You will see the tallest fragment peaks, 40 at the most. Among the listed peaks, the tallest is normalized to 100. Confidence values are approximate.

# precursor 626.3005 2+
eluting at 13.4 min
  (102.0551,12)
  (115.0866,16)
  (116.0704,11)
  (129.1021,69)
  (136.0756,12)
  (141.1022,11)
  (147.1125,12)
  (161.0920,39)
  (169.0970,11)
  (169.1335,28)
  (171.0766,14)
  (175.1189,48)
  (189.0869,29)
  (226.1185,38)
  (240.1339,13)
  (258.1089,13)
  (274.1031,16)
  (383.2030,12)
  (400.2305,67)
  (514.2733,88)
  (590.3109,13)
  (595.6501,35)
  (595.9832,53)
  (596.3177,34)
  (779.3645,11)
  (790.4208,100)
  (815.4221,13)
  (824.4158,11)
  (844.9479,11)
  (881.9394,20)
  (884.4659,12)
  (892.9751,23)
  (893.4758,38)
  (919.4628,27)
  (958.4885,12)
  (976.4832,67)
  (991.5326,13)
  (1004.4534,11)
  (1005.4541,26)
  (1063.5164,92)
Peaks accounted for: E immonium at 102.0551, Y immonium at 136.0756, a2 at 161.0920, b2-H2O at 171.0766, y1 at 175.1189, b2 at 189.0869, int PQ at 226.1185, b3-H2O at 258.1089, int SGE at 274.1031, y3-NH3 at 383.2030, y3 at 400.2305, y4 at 514.2733, y6 at 790.4208, y7 at 919.4628, y8 at 976.4832, y9 at 1063.5164
Top candidate: TSSGEYINPQR [99%]
Molecular formula: C52H82N16O20
Theoretical neutral mass: 1250.5891 Da
Mass error: -2.1 ppm
Share of listed intensity explained: 57%
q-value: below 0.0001
From protein: Probable endolytic peptidoglycan transglycosylase RlpA (rlpA, B2UQM0)
Location: 84-94
Organism: Akkermansia muciniphila
Neutral mass: 1250.586 Da

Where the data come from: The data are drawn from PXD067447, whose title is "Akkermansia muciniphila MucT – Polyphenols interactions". Species sampled: Akkermansia muciniphila ATCC BAA-835. Proteins were digested with trypsin. The measurements used Orbitrap Exploris 480 as the mass spectrometer and HCD for fragmentation.